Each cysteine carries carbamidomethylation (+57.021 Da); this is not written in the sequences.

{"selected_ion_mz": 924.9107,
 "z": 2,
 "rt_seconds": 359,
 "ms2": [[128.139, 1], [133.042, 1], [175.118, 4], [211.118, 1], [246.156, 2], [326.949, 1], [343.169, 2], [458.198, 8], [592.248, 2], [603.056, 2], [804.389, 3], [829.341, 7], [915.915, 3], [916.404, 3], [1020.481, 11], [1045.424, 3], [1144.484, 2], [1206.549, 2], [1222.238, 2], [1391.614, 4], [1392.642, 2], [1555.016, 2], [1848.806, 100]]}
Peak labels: 1848.806 p+, 1020.481 y9+, 458.198 b4+, 829.341 b8+, 1391.614 y13+, 175.118 y1+, 804.389 y7+, 915.915 p-H2O++, 1045.424 b10+, 916.404 p-NH3++, 1206.549 y11+, 1144.484 b11+, 343.169 b3+, 592.248 y5+, 246.156 y2+, 211.118 b2-NH3+, 133.042 imm C(cam)
ID: ARDDGQADSEVLGECAR
Certainty: 99%
Mods: only the fixed ones
Theoretical neutral mass: 1847.8068 Da
Precursor mass error: +0.0 ppm
Matched intensity: 94%
Cleavages seen: 9 of 16
Residues whose order the peaks leave open: A1-D3, G5-Q6, A7-D8, S9-E10, G13-C15

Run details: Cleaved with trypsin. The instrument used was Orbitrap Fusion Lumos.